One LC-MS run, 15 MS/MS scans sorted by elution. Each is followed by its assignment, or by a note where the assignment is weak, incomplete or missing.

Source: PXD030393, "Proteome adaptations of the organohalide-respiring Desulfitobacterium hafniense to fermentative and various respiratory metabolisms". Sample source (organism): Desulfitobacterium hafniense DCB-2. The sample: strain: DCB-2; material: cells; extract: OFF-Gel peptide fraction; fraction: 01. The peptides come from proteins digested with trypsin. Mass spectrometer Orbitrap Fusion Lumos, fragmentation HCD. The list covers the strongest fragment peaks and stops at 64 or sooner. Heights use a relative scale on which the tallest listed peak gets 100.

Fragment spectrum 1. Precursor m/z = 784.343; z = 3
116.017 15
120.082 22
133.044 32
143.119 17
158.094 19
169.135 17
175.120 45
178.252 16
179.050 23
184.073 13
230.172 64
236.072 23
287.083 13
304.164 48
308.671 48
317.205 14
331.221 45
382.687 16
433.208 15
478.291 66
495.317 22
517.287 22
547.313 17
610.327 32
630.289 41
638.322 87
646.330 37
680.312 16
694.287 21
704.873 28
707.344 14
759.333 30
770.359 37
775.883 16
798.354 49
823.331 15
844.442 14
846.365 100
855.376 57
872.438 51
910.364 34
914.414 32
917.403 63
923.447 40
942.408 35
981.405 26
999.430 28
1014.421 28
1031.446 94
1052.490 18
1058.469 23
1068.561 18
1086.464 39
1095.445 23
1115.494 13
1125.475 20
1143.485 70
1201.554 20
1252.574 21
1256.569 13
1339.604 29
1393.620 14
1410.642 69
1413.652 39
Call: [TMT6plex]-TFC[Carbamidomethyl]C[Carbamidomethyl]GSGSGLNASENM[Oxidation]EER (99%)
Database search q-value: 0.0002; Protein: 4Fe-4S ferredoxin, iron-sulfur binding (Dhaf_0257, B8G0Q6); Residues: 440-458; Neutral mass: 2350.007 Da
Assigned peaks: [(175.12, "y1"), (304.16, "y2"), (433.21, "y3"), (694.29, "y5"), (823.33, "y6"), (910.36, "y7"), (981.41, "y8"), (1095.45, "y9"), (331.22, "b1"), (478.29, "b2"), (638.32, "b3"), (798.35, "b4"), (855.38, "b5"), (942.41, "b6"), (999.43, "b7"), (1086.46, "b8"), (1143.49, "b9"), (1256.57, "b10"), (158.09, "y1-NH3"), (630.29, "y5-CH4SO"), (759.33, "y6-CH4SO"), (846.37, "y7-CH4SO"), (917.40, "y8-CH4SO"), (1031.45, "y9-CH4SO"), (1201.55, "y11-CH4SO"), (1125.48, "b9-H2O"), (610.33, "a3"), (770.36, "a4"), (914.41, "a6"), (1058.47, "a8"), (1115.49, "a9"), (120.08, "Imm-F"), (133.04, "Imm-C(cam)"), (230.17, "cleaved tag")]

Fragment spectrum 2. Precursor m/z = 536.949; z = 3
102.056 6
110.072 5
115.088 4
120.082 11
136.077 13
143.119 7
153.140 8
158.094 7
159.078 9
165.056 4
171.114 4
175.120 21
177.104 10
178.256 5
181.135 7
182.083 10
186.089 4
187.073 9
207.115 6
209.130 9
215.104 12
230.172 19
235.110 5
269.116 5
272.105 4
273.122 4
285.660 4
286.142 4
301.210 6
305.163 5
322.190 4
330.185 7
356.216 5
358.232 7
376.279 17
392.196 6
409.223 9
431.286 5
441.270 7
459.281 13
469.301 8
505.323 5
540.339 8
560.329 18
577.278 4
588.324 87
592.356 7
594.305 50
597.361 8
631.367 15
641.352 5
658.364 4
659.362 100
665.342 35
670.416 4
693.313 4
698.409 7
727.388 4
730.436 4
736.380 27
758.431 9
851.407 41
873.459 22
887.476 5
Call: [TMT6plex]-AGTEAVDAAGQSFR (99%)
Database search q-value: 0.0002; Protein: Methyl-accepting chemotaxis sensory transducer (Dhaf_0529, B8FUV0); Residues: 472-485; Neutral mass: 1607.825 Da
Assigned peaks: [(175.12, "y1"), (322.19, "y2"), (409.22, "y3"), (594.31, "y5"), (665.34, "y6"), (736.38, "y7"), (851.41, "y8"), (301.21, "b1"), (358.23, "b2"), (459.28, "b3"), (588.32, "b4"), (659.36, "b5"), (758.43, "b6"), (873.46, "b7"), (158.09, "y1-NH3"), (305.16, "y2-NH3"), (392.20, "y3-NH3"), (577.28, "y5-NH3"), (441.27, "b3-H2O"), (641.35, "b5-H2O"), (431.29, "a3"), (560.33, "a4"), (631.37, "a5"), (730.44, "a6"), (143.12, "int AV-CO"), (159.08, "int GT"), (171.11, "int AV"), (186.09, "int GQ"), (187.07, "int DA"), (207.12, "int SF-CO"), (215.10, "int VD"), (235.11, "int SF"), (273.12, "int GQS"), (286.14, "int AVD"), (102.06, "Imm-E"), (120.08, "Imm-F"), (230.17, "cleaved tag")]

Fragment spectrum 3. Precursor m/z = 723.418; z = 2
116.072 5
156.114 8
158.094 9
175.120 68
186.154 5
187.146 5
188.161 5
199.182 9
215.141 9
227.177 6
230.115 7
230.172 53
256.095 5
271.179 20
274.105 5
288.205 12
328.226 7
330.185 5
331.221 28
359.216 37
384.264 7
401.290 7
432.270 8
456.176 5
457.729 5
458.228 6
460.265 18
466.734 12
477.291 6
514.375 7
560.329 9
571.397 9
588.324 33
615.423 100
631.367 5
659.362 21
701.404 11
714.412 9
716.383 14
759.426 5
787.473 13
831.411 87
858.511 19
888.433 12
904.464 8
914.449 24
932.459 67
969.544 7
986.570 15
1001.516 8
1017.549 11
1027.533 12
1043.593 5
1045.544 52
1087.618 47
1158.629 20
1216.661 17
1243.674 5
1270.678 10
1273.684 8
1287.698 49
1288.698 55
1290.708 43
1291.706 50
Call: [TMT6plex]-ETQAGDTLIIR (99%)
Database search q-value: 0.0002; Protein: 4-hydroxy-3-methylbut-2-enyl diphosphate reductase (ispH, B8G2Q3); Residues: 60-70; Neutral mass: 1444.821 Da
Assigned peaks: [(175.12, "y1"), (288.21, "y2"), (401.29, "y3"), (514.38, "y4"), (615.42, "y5"), (787.47, "y7"), (858.51, "y8"), (986.57, "y9"), (1087.62, "y10"), (359.22, "b1"), (460.27, "b2"), (588.32, "b3"), (659.36, "b4"), (716.38, "b5"), (831.41, "b6"), (932.46, "b7"), (1045.54, "b8"), (1158.63, "b9"), (158.09, "y1-NH3"), (271.18, "y2-NH3"), (384.26, "y3-NH3"), (969.54, "y9-NH3"), (914.45, "b7-H2O"), (1027.53, "b8-H2O"), (331.22, "a1"), (432.27, "a2"), (560.33, "a3"), (631.37, "a4"), (904.46, "a7"), (1017.55, "a8"), (714.41, "prec-H2O++"), (187.15, "int TL-CO"), (199.18, "int LI-CO"), (215.14, "int TL"), (227.18, "int LI"), (230.12, "int TQ"), (256.10, "int GDT-H2O"), (274.11, "int GDT"), (328.23, "int TLI"), (230.17, "cleaved tag")]

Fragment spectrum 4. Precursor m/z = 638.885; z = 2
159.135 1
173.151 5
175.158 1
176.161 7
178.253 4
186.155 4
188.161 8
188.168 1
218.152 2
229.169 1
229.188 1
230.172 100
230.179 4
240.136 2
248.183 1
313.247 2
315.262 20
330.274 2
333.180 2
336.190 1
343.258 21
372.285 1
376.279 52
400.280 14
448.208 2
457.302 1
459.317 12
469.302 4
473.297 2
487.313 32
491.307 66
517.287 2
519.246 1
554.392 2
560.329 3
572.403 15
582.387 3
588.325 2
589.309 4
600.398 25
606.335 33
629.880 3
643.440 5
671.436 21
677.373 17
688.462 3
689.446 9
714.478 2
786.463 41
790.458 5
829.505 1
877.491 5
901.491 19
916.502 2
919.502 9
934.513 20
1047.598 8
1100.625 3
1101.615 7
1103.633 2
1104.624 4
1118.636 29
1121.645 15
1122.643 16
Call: [TMT6plex]-LGSLEGDK[TMT6plex] (70%)
Neutral mass: 1275.755 Da
Assigned peaks: [(376.28, "y1"), (491.31, "y2"), (677.37, "y4"), (790.46, "y5"), (877.49, "y6"), (934.51, "y7"), (343.26, "b1"), (400.28, "b2"), (487.31, "b3"), (600.40, "b4"), (786.46, "b6"), (901.49, "b7"), (473.30, "y2-H2O"), (916.50, "y7-H2O"), (469.30, "b3-H2O"), (582.39, "b4-H2O"), (315.26, "a1"), (372.29, "a2"), (459.32, "a3"), (572.40, "a4"), (629.88, "prec-H2O++"), (230.17, "cleaved tag")]

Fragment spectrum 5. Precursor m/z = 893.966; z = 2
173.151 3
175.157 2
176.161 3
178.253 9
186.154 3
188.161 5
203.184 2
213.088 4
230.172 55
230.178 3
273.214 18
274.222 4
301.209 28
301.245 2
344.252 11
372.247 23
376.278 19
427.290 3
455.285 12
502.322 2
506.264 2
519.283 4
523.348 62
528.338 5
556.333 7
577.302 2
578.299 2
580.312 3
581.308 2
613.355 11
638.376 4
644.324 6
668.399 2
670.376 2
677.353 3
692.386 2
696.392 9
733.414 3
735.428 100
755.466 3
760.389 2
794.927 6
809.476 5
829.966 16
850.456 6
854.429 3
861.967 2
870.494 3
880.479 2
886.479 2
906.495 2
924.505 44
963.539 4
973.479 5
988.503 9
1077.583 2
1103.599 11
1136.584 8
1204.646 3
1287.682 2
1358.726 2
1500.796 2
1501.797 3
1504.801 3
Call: [TMT6plex]-AAM[Oxidation]TGM[Oxidation]LDPDFK[TMT6plex] (99%)
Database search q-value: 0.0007; Protein: Translation initiation factor IF-2 (infB, Q24UI6); Residues: 862-873; Neutral mass: 1785.917 Da
Assigned peaks: [(376.28, "y1"), (523.35, "y2"), (638.38, "y3"), (735.43, "y4"), (850.46, "y5"), (963.54, "y6"), (301.21, "b1"), (372.25, "b2"), (519.28, "b3"), (677.35, "b5"), (1103.60, "y8-CH4SO"), (1204.65, "y9-CH4SO"), (455.29, "b3-CH4SO"), (556.33, "b4-CH4SO"), (613.36, "b5-CH4SO"), (760.39, "b6-CH4SO"), (988.50, "b8-CH4SO"), (273.21, "a1"), (344.25, "a2"), (861.97, "prec-CH4SO++"), (213.09, "int DP"), (230.17, "cleaved tag")]

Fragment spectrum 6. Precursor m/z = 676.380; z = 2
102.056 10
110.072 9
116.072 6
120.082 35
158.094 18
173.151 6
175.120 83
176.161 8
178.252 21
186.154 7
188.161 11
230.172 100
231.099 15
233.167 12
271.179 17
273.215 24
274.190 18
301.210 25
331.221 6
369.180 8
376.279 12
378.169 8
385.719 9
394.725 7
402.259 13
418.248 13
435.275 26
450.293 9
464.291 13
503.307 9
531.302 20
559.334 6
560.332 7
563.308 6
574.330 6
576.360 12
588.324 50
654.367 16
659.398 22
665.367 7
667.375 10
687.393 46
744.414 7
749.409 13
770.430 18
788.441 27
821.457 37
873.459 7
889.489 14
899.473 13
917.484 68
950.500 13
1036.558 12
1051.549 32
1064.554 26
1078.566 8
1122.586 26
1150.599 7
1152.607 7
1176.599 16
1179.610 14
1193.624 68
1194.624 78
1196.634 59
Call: [TMT6plex]-ATEGVTEFIR (99%)
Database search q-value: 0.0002; Protein: Methyl-accepting chemotaxis sensory transducer (Dhaf_4040, B8FT34); Residues: 172-181; Neutral mass: 1350.745 Da
Assigned peaks: [(175.12, "y1"), (435.28, "y3"), (665.37, "y5"), (821.46, "y7"), (950.50, "y8"), (1051.55, "y9"), (301.21, "b1"), (402.26, "b2"), (531.30, "b3"), (588.32, "b4"), (687.39, "b5"), (788.44, "b6"), (917.48, "b7"), (1064.55, "b8"), (158.09, "y1-NH3"), (271.18, "y2-NH3"), (418.25, "y3-NH3"), (770.43, "b6-H2O"), (899.47, "b7-H2O"), (273.22, "a1"), (503.31, "a3"), (560.33, "a4"), (659.40, "a5"), (889.49, "a7"), (1036.56, "a8"), (667.38, "prec-H2O++"), (231.10, "int TE"), (378.17, "int TEF"), (102.06, "Imm-E"), (120.08, "Imm-F"), (230.17, "cleaved tag")]

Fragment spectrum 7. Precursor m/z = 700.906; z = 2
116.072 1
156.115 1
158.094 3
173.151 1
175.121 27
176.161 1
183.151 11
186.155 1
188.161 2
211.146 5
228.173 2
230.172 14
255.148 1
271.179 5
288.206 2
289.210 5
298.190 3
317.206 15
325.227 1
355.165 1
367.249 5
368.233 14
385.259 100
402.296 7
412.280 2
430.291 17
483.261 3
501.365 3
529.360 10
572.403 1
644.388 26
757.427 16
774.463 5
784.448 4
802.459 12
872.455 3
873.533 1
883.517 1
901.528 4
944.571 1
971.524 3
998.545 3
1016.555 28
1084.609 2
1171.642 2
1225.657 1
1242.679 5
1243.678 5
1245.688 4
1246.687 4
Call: [TMT6plex]-SLVDGTVDPIR (99%)
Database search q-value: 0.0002; Protein: Basic membrane lipoprotein (Dhaf_2259, B8FSS9); Residues: 354-364; Neutral mass: 1399.797 Da
Assigned peaks: [(175.12, "y1"), (288.21, "y2"), (385.26, "y3"), (757.43, "y7"), (872.46, "y8"), (971.52, "y9"), (1084.61, "y10"), (317.21, "b1"), (430.29, "b2"), (529.36, "b3"), (644.39, "b4"), (802.46, "b6"), (901.53, "b7"), (1016.56, "b8"), (158.09, "y1-NH3"), (271.18, "y2-NH3"), (367.25, "y3-H2O"), (368.23, "y3-NH3"), (483.26, "y4-NH3"), (412.28, "b2-H2O"), (784.45, "b6-H2O"), (883.52, "b7-H2O"), (998.55, "b8-H2O"), (289.21, "a1"), (402.30, "a2"), (501.37, "a3"), (774.46, "a6"), (873.53, "a7"), (183.15, "int PI-CO"), (211.15, "int PI"), (230.17, "cleaved tag")]

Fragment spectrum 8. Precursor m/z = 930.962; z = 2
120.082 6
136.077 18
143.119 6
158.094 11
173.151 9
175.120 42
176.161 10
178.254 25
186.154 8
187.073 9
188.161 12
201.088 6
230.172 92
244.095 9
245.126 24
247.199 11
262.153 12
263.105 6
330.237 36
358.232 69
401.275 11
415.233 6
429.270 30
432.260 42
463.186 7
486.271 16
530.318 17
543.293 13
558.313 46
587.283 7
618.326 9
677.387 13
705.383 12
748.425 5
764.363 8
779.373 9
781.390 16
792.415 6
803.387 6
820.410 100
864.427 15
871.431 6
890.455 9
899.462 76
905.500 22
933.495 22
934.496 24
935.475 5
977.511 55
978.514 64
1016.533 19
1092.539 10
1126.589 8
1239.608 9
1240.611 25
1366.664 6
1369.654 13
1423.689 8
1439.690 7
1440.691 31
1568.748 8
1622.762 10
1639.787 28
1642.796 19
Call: [TMT6plex]-QAEFDIM[Oxidation]YGEGISR (99%)
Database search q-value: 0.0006; Protein: Protein RecA (recA, B8G068); Residues: 258-271; Neutral mass: 1859.909 Da
Assigned peaks: [(175.12, "y1"), (262.15, "y2"), (432.26, "y4"), (618.33, "y6"), (781.39, "y7"), (358.23, "b1"), (429.27, "b2"), (558.31, "b3"), (705.38, "b4"), (820.41, "b5"), (933.50, "b6"), (158.09, "y1-NH3"), (245.13, "y2-NH3"), (415.23, "y4-NH3"), (543.29, "y5-H2O"), (764.36, "y7-NH3"), (864.43, "y8-CH4SO"), (977.51, "y9-CH4SO"), (1092.54, "y10-CH4SO"), (1239.61, "y11-CH4SO"), (1439.69, "y13-CH4SO"), (803.39, "b5-NH3"), (1016.53, "b7-CH4SO"), (330.24, "a1"), (401.28, "a2"), (530.32, "a3"), (677.39, "a4"), (792.42, "a5"), (905.50, "a6"), (187.07, "int GE"), (201.09, "int AE"), (244.10, "int GEG"), (263.11, "int FD"), (463.19, "int AEFD"), (120.08, "Imm-F"), (136.08, "Imm-Y"), (230.17, "cleaved tag"), (934.50, "b6 isotope"), (978.51, "y9-CH4SO isotope")]

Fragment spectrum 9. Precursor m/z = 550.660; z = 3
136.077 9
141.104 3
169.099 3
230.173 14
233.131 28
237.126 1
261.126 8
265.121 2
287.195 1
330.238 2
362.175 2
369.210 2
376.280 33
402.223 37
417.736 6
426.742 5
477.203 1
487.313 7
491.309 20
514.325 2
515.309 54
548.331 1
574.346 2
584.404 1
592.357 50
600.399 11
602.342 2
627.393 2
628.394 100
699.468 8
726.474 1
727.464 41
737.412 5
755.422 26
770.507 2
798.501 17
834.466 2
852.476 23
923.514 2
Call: [TMT6plex]-GDILVAPYTDK[TMT6plex] (99%)
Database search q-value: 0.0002; Protein: Pyruvate kinase (Dhaf_2755, B8FWG8); Residues: 499-509; Neutral mass: 1648.958 Da
Assigned peaks: [(376.28, "y1"), (491.31, "y2"), (592.36, "y3"), (755.42, "y4"), (852.48, "y5"), (426.74, "y5++"), (923.51, "y6"), (287.20, "b1"), (402.22, "b2"), (515.31, "b3"), (628.39, "b4"), (727.46, "b5"), (798.50, "b6"), (574.35, "y3-H2O"), (737.41, "y4-H2O"), (369.21, "y4-H2O++"), (834.47, "y5-H2O"), (417.74, "y5-H2O++"), (487.31, "a3"), (600.40, "a4"), (699.47, "a5"), (770.51, "a6"), (141.10, "int AP-CO"), (169.10, "int AP"), (233.13, "int PY-CO"), (237.13, "int YT-CO"), (261.13, "int PY"), (265.12, "int YT"), (362.18, "int PYT"), (477.20, "int PYTD"), (136.08, "Imm-Y"), (230.17, "cleaved tag")]

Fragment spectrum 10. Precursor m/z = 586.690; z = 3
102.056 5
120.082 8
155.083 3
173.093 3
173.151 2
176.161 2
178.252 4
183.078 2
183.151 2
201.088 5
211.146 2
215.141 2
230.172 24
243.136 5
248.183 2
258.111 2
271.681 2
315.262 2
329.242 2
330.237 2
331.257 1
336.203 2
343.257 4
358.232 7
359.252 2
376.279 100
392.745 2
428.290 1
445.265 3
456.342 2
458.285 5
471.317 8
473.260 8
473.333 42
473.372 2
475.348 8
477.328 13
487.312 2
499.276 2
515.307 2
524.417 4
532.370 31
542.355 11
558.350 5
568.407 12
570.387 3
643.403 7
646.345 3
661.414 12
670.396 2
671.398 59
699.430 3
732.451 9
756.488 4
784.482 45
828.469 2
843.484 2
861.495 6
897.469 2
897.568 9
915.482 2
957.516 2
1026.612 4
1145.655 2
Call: [TMT6plex]-QIAEIIEAEGVK[TMT6plex] (99%)
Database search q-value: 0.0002; Protein: Iron-containing alcohol dehydrogenase (Dhaf_0514, B8FUT5); Residues: 54-65; Neutral mass: 1757.048 Da
Assigned peaks: [(376.28, "y1"), (475.35, "y2"), (532.37, "y3"), (661.41, "y4"), (732.45, "y5"), (861.50, "y6"), (358.23, "b1"), (471.32, "b2"), (542.36, "b3"), (671.40, "b4"), (784.48, "b5"), (897.57, "b6"), (1026.61, "b7"), (359.25, "y1-NH3"), (643.40, "y4-H2O"), (843.48, "y6-H2O"), (330.24, "a1"), (756.49, "a5"), (173.09, "int AE-CO"), (183.08, "int AE-H2O"), (201.09, "int AE"), (215.14, "int EI-CO"), (243.14, "int EI"), (258.11, "int AEG"), (102.06, "Imm-E"), (230.17, "cleaved tag")]

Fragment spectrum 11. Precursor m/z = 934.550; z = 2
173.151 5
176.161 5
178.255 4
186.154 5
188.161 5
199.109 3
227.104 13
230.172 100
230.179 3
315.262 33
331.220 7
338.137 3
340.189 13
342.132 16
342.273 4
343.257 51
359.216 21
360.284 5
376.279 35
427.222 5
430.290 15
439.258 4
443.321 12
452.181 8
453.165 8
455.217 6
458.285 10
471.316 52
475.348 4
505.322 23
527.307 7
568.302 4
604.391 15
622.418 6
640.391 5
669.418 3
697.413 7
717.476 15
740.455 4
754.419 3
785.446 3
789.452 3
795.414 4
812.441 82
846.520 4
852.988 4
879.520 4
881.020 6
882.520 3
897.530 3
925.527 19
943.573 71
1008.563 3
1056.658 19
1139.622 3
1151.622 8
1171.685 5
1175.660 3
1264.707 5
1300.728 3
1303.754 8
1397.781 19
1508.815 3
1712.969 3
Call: [TMT6plex]-IQPEDIPELVEK[TMT6plex] (99%)
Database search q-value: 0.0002; Protein: NADH dehydrogenase (Quinone) (Dhaf_1397, B8FNS8); Residues: 71-82; Neutral mass: 1867.085 Da
Assigned peaks: [(376.28, "y1"), (505.32, "y2"), (604.39, "y3"), (717.48, "y4"), (846.52, "y5"), (943.57, "y6"), (1056.66, "y7"), (1171.69, "y8"), (1300.73, "y9"), (1397.78, "y10"), (343.26, "b1"), (471.32, "b2"), (697.41, "b4"), (812.44, "b5"), (925.53, "b6"), (1151.62, "b8"), (1264.71, "b9"), (1508.82, "y11-NH3"), (754.42, "y11-H2O++"), (795.41, "b5-NH3"), (315.26, "a1"), (443.32, "a2"), (669.42, "a4"), (897.53, "a6"), (199.11, "int PE-CO"), (227.10, "int PE"), (340.19, "int IPE"), (342.13, "int PED"), (439.26, "int PELV"), (455.22, "int PEDI"), (568.30, "int PELVE"), (230.17, "cleaved tag")]

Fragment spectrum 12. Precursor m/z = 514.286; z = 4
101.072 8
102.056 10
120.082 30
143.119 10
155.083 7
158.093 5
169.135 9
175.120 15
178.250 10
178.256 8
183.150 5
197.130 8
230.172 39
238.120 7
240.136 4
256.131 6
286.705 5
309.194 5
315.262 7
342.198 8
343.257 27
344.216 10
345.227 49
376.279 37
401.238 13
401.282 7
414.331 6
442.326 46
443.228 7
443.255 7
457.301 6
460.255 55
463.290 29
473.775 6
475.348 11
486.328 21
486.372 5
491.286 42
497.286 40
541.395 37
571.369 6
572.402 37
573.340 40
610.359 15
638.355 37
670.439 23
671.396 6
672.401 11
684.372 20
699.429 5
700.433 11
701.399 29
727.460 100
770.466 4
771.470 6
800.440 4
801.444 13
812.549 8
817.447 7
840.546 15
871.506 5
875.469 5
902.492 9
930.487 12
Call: [TMT6plex]-GGFFPGTVLDDM[Oxidation]PVK[TMT6plex] (90%)
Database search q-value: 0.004; Protein: Penicillin-binding protein 1A (Dhaf_0235, B8G0N4); Residues: 410-424; Neutral mass: 2053.115 Da
Assigned peaks: [(376.28, "y1"), (475.35, "y2"), (572.40, "y3"), (286.71, "y3++"), (344.22, "b2"), (491.29, "b3"), (638.36, "b4"), (770.47, "y5-CH4SO"), (817.45, "y5-NH3"), (875.47, "b7-H2O"), (463.29, "a3"), (610.36, "a4"), (238.12, "int PGT-H2O"), (256.13, "int PGT"), (120.08, "Imm-F"), (230.17, "cleaved tag")]

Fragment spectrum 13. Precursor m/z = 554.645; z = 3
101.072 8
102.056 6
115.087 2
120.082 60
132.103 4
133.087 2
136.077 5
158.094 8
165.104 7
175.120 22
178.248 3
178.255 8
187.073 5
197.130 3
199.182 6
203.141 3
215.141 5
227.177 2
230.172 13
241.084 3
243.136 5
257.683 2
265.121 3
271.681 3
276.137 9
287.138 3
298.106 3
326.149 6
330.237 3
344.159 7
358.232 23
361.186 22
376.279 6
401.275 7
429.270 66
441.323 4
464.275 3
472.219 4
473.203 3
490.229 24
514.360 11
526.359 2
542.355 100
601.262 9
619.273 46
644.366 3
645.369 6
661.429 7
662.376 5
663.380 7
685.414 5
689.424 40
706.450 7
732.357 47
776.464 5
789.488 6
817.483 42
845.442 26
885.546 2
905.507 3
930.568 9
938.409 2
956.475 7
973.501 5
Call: [TMT6plex]-QALFQLIEEGER (99%)
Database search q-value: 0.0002; Protein: ABC transporter related (Dhaf_3888, B8FSB6); Residues: 578-589; Neutral mass: 1660.913 Da
Assigned peaks: [(175.12, "y1"), (361.19, "y3"), (490.23, "y4"), (619.27, "y5"), (732.36, "y6"), (845.44, "y7"), (973.50, "y8"), (358.23, "b1"), (429.27, "b2"), (542.36, "b3"), (689.42, "b4"), (817.48, "b5"), (930.57, "b6"), (158.09, "y1-NH3"), (287.14, "y2-NH3"), (344.16, "y3-NH3"), (472.22, "y4-H2O"), (473.20, "y4-NH3"), (601.26, "y5-H2O"), (956.48, "y8-NH3"), (330.24, "a1"), (401.28, "a2"), (514.36, "a3"), (661.43, "a4"), (789.49, "a5"), (187.07, "int EG"), (199.18, "int LI-CO"), (215.14, "int IE-CO"), (227.18, "int LI"), (243.14, "int IE"), (276.14, "int FQ"), (101.07, "Imm-Q"), (102.06, "Imm-E"), (120.08, "Imm-F"), (230.17, "cleaved tag")]

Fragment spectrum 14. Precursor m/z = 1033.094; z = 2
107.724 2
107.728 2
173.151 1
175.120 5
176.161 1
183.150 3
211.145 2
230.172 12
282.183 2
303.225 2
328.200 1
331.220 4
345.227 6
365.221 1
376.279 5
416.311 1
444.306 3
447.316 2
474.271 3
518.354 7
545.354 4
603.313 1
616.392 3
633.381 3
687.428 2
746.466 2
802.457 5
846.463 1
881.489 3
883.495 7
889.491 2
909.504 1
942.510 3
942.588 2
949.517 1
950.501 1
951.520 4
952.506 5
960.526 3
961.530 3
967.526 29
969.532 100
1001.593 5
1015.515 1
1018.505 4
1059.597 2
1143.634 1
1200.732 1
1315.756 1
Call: [TMT6plex]-TLTAADSAVM[Oxidation]LIDAAK[TMT6plex] (99%)
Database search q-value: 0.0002; Protein: Peptide chain release factor 3 (prfC, B8G1M0); Residues: 101-116; Neutral mass: 2064.173 Da
Assigned peaks: [(376.28, "y1"), (447.32, "y2"), (518.35, "y3"), (633.38, "y4"), (746.47, "y5"), (331.22, "b1"), (444.31, "b2"), (545.35, "b3"), (616.39, "b4"), (687.43, "b5"), (802.46, "b6"), (889.49, "b7"), (960.53, "b8"), (1059.60, "b9"), (942.59, "y7-CH4SO"), (942.51, "b8-H2O"), (303.23, "a1"), (416.31, "a2"), (230.17, "cleaved tag"), (961.53, "b8 isotope")]

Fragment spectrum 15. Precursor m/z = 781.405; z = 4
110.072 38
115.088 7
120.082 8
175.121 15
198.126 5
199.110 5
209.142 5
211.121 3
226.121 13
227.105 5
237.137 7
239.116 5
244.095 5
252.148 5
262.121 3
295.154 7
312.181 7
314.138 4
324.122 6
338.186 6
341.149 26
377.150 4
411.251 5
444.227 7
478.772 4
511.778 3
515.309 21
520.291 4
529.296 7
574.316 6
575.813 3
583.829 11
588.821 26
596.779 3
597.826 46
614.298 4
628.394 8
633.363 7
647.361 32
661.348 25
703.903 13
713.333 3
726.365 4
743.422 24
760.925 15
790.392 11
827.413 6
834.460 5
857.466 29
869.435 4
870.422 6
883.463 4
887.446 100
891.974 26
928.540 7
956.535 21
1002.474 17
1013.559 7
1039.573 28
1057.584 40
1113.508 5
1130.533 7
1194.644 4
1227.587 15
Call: [TMT6plex]-GLDIDNVTHVINFDIPQDPESYVHR (99%)
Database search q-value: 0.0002; Protein: ATP-dependent RNA helicase CshA (Dhaf_3118, B8G080); Residues: 309-333; Neutral mass: 3121.591 Da
Assigned peaks: [(175.12, "y1"), (312.18, "y2"), (411.25, "y3"), (574.32, "y4"), (661.35, "y5"), (790.39, "y6"), (887.45, "y7"), (444.23, "y7++"), (1002.47, "y8"), (1130.53, "y9"), (1227.59, "y10"), (614.30, "y10++"), (515.31, "b3"), (628.39, "b4"), (743.42, "b5"), (857.47, "b6"), (956.54, "b7"), (1057.58, "b8"), (1194.64, "b9"), (597.83, "b9++"), (647.36, "b10++"), (703.90, "b11++"), (760.93, "b12++"), (834.46, "b13++"), (891.97, "b14++"), (295.15, "y2-NH3"), (869.44, "y7-H2O"), (870.42, "y7-NH3"), (1113.51, "y9-NH3"), (1039.57, "b8-H2O"), (588.82, "b9-H2O++"), (883.46, "b14-NH3++"), (928.54, "a7"), (198.13, "int PQ-CO"), (199.11, "int PE-CO"), (209.14, "int HV-CO"), (211.12, "int TH-CO"), (226.12, "int PQ"), (227.11, "int PE"), (237.14, "int HV"), (239.12, "int TH"), (244.10, "int QD"), (262.12, "int NF"), (314.14, "int PES"), (338.19, "int VTH"), (341.15, "int PQD"), (377.15, "int NFD"), (713.33, "int PESYVH"), (110.07, "Imm-H"), (120.08, "Imm-F")]